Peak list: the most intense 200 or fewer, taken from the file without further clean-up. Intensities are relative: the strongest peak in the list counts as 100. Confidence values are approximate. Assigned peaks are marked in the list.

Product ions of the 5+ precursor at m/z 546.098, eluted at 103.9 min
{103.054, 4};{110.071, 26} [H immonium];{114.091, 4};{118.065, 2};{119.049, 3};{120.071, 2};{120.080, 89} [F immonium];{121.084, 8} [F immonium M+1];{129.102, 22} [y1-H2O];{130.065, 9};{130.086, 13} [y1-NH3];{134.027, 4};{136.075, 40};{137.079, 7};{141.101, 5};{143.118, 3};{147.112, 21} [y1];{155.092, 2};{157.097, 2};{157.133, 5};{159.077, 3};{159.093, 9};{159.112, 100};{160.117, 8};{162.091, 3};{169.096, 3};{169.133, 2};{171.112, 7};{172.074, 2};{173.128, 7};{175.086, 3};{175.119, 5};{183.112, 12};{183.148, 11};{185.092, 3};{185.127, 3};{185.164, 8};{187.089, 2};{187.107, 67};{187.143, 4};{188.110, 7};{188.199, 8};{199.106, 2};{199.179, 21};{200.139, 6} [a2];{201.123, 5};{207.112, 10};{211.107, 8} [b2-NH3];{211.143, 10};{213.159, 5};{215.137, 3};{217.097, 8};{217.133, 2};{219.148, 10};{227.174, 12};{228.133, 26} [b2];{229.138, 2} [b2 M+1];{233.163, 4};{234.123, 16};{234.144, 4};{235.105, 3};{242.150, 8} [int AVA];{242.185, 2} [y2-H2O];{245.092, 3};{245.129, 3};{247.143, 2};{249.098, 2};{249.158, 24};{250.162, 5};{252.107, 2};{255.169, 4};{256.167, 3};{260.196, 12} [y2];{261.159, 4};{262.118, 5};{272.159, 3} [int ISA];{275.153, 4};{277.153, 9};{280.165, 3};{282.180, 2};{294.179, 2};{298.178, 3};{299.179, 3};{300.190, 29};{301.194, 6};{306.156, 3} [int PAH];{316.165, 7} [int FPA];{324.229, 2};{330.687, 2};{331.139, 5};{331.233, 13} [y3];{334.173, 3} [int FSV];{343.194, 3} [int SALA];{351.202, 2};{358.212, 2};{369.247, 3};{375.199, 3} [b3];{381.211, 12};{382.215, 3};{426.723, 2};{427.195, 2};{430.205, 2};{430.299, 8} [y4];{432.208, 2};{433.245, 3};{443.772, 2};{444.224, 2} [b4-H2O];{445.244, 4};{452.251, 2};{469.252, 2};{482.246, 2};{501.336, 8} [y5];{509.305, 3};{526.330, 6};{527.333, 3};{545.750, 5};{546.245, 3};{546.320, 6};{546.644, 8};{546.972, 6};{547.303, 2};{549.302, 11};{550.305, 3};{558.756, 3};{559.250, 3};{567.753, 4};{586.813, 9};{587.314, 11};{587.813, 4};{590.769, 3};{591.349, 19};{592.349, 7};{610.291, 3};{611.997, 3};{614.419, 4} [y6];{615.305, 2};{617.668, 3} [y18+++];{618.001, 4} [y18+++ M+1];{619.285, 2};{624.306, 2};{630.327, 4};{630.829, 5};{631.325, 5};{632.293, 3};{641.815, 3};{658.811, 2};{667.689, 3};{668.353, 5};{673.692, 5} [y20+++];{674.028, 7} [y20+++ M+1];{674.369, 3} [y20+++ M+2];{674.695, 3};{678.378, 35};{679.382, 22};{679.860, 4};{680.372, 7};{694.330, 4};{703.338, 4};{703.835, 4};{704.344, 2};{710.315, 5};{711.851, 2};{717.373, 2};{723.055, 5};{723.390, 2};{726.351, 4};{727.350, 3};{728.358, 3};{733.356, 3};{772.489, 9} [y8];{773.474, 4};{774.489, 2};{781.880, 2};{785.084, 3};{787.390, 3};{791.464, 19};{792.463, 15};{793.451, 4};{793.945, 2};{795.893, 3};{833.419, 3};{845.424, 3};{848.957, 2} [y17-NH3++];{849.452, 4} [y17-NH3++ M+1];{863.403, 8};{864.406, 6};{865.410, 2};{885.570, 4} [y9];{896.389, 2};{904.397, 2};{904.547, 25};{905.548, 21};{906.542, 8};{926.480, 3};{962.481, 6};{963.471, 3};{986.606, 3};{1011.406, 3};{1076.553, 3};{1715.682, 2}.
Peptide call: INFSVFPAHQGGPHNHTISALAVALK (90%)
Elemental formula: C125H192N36O33 | Explained intensity: 24% | Backbone bonds with an ion: 12 of 25 | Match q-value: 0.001 | Residues the ladder does not order: I1-N2, S4-F6, P7-A8, H9-T17, S19-A20

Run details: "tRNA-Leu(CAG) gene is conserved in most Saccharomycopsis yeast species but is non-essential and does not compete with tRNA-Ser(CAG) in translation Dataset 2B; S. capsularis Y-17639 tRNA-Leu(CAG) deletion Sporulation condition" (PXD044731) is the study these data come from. Sample organism: Saccharomycopsis capsularis. Recorded for this sample: strain: NRRL Y-17639; genotype: tRNA-Leu(CAG) deletion; material: cells; treatment: sporulation condition; medium: YM agar; time: 24 days at 25 °C. Protease for the digest: trypsin. Instrument = Q Exactive; fragmentation = HCD.